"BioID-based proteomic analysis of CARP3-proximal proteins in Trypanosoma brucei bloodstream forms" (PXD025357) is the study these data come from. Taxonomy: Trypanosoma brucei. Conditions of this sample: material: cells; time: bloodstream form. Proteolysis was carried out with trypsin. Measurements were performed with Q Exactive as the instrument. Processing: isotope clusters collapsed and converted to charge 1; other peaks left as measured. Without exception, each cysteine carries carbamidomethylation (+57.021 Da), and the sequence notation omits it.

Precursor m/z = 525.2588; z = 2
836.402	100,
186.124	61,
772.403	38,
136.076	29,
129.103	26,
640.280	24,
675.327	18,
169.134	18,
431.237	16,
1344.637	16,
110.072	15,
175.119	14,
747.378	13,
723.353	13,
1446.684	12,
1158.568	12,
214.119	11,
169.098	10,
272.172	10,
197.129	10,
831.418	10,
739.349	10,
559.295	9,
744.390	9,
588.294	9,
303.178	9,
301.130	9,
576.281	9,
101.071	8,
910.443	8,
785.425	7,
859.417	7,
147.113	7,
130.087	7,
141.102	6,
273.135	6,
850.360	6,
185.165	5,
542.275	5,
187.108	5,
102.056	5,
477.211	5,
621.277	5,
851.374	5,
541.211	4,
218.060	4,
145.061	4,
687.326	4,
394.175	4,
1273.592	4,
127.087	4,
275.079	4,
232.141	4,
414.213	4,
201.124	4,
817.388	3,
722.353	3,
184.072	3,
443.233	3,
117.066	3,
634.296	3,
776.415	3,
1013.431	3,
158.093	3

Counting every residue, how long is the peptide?
Number of residues: 9.

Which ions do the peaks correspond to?
129.10: y1-H2O | 130.09: y1-NH3 | 147.11: y1 | 186.12: a2 | 214.12: b2 | 394.18: y3 | 443.23: internal-PVVM[+15.9949] | 477.21: y4-CH4SO | 541.21: y4 | 576.28: y5-CH4SO | 640.28: y5 | 739.35: y6 | 772.40: y7-CH4SO | 836.40: y7

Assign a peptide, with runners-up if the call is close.
NVPVVM[+15.9949]CSK (confidence 99%)

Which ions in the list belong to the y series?
y1, y3, y4, y5, y6 and y7.

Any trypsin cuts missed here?
Zero.